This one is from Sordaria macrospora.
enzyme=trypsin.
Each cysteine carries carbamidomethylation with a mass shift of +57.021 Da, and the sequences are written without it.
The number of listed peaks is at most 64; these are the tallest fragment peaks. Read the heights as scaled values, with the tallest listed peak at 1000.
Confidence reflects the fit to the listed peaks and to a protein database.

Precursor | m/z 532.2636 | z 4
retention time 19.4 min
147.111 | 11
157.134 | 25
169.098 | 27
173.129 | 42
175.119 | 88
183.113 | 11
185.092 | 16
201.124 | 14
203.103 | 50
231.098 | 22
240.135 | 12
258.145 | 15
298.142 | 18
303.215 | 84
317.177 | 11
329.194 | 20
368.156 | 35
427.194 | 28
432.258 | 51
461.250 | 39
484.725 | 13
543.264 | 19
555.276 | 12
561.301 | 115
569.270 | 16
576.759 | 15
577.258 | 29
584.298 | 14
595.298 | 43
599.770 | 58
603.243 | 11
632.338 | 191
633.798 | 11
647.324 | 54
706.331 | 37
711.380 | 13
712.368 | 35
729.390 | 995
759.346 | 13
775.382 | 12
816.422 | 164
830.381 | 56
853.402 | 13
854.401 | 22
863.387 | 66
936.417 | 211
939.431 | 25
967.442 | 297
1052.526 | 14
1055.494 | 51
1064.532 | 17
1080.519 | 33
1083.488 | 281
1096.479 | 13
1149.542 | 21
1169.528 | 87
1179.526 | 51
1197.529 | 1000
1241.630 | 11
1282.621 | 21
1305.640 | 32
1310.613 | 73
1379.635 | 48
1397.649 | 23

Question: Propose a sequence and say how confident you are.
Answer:
1. TEHARPEDFNISPAEEKR (prob. 99%)

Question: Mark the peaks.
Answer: 169.098 internal-PA, 173.129 internal-IS-CO, 175.119 y(1), 183.113 internal-IS-H2O, 185.092 internal-SP, 201.124 internal-IS, 203.103 a(2), 231.098 b(2), 240.135 internal-EK-H2O, 258.145 internal-EK, 298.142 internal-PAE, 303.215 y(2), 368.156 b(3), 432.258 y(3), 555.276 internal-PAEEK, 561.301 y(4), 595.298 b(5), 603.243 internal-PEDFN, 632.338 y(5), 711.380 y(6)-H2O, 712.368 y(6)-NH3, 729.390 y(6), 816.422 y(7), 936.417 b(8), 1055.494 a(9), 1083.488 b(9), 1169.528 a(10), 1179.526 b(10)-H2O, 1197.529 b(10), 1282.621 a(11), 1305.640 y(11), 1310.613 b(11), 1379.635 b(12)-H2O, 1397.649 b(12)

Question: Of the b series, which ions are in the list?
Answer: b2, b3, b5, b8, b9, b10, b11 and b12.

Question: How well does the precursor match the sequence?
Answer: The deviation from the calculated m/z of 532.2620 is +3.0 ppm.

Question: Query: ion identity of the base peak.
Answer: The signal at m/z 1197.529 corresponds to b(10), namely the first 10 residues (TEHARPEDFN), charge 1+.

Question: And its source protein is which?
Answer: Major facilitator superfamily (MFS) profile domain-containing protein (SMACR_03677, A0A8S8ZW77), residues 49 to 66.